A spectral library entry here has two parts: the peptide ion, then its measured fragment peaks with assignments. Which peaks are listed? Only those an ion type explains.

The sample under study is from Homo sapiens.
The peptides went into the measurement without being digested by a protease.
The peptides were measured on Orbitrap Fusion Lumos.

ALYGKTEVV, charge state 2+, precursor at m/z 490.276
  102.055, 26 <imm. E>
  118.087, 11 <y1>
  136.076, 100 <imm. Y>
  157.134, 54 <a2>
  185.129, 21 <b2>
  349.188, 7 <YGK internal>
  632.364, 24 <y6>
  745.393, 9 <b7-18>
  763.402, 20 <b7>
  795.428, 77 <y7>
  862.470, 11 <b8>
Confidence in the match: secure

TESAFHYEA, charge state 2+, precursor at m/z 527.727
  110.072, 6 <imm. H>
  136.076, 4 <imm. Y>
  201.088, 5 <y2-18>
  203.104, 68 <a2>
  231.099, 37 <b2>
  285.136, 5 <FH internal>
  293.115, 4 <YE internal>
  301.131, 5 <HY internal>
  318.131, 4 <b3>
  356.173, 4 <AFH internal>
  430.174, 3 <HYE internal>
  443.206, 23 <SAFH internal>
  448.200, 4 <FHY internal>
  468.201, 13 <y8-18^2>
  519.222, 19 <y4>
  648.280, 4 <y5-18>
  655.286, 4 <b6-18>
  666.292, 11 <y5>
  673.297, 3 <b6>
  737.329, 10 <y6>
  806.351, 7 <y7-18>
  818.350, 4 <b7-18>
  824.361, 100 <y7>
  935.393, 7 <y8-18>
  947.392, 5 <b8-18>
  953.403, 12 <y8>
Confidence in the match: secure

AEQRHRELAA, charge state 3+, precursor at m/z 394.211
  102.055, 2 <imm. E>
  161.093, 4 <y2>
  173.093, 8 <a2>
  201.088, 3 <b2>
  696.382, 4 <y6>
  761.384, 2 <b6-17>
  778.408, 11 <b6>
  852.482, 3 <y7>
  879.458, 36 <a7>
  890.427, 14 <b7-17>
  907.457, 100 <b7>
  963.517, 6 <y8-17>
  980.542, 41 <y8>
  992.542, 82 <a8>
  1003.511, 10 <b8-17>
  1020.537, 69 <b8>
  1063.579, 68 <a9>
  1074.548, 7 <b9-17>
  1091.575, 46 <b9>
  1109.585, 58 <y9>
  1180.620, 3 <prec>
Confidence in the match: secure

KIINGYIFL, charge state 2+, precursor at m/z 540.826
  120.081, 60 <imm. F>
  132.102, 21 <y1>
  136.076, 15 <imm. Y>
  261.161, 3 <y2-18>
  279.171, 41 <y2>
  335.136, 6 <NGY internal>
  355.272, 3 <b3>
  448.221, 11 <INGY internal>
  526.336, 5 <b5>
  661.406, 10 <a6>
  672.375, 9 <b6-17>
  689.401, 42 <b6>
  774.491, 16 <a7>
  784.475, 2 <b7-18>
  785.461, 21 <b7-17>
  802.485, 100 <b7>
  921.559, 7 <a8>
  932.530, 4 <b8-17>
  949.554, 29 <b8>
Confidence in the match: secure